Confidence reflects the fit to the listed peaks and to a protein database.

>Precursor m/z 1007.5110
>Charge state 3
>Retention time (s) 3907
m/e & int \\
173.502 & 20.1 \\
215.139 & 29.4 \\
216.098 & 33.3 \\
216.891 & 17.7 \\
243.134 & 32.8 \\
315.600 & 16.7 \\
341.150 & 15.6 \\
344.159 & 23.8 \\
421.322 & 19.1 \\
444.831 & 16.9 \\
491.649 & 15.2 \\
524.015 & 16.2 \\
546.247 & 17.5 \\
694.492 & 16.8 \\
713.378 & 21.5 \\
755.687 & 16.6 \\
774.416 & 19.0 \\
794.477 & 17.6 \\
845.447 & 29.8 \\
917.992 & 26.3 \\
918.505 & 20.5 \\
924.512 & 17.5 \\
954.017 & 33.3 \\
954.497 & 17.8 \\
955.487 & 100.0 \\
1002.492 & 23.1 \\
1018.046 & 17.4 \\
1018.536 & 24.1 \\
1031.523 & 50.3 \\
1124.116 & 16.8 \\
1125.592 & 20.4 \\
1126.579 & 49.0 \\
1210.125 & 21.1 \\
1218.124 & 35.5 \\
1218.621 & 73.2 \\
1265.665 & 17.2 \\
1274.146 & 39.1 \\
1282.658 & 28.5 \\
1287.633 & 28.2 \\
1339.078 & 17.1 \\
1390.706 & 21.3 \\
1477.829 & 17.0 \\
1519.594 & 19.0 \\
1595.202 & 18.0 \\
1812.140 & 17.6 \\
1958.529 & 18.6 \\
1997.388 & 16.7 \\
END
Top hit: LESQQGQSQEALLALHQQWAGTEAQLR
Confidence: good
Formula: C129H206N40O44
Error: +0.0 ppm
Cleavages seen: 9 of 26
Protein: Myosin phosphatase Rho-interacting protein (Mprip, Q5SWZ5)
Protein positions: 1244-1270
Protein's organism: Mus musculus
Residues the ladder does not order: L1-E2, S3-Q5, G6-Q7, S8-Q9, E10-A11, L12-H16, G21-R27
Assigned peaks: {"774.416": "y7", "845.447": "y8 +A", "1031.523": "y9 +W", "1287.633": "y11 +QQ", "917.992": "y16++", "1018.046": "y18++ +EA", "1125.592": "y20++ +SQ", "1218.124": "y22++ +GQ", "243.134": "b2 +LE", "215.139": "a2", "1218.621": "y22++ 13C"}

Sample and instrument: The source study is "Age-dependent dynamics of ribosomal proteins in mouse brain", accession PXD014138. Organism(s): Mus musculus. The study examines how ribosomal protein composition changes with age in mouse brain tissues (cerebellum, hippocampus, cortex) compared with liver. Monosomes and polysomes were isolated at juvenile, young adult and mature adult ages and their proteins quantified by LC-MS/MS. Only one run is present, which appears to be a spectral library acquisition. Experimental condition: strain: CD-1 IGS. The proteins had been digested by trypsin. MS instrument: Orbitrap Fusion.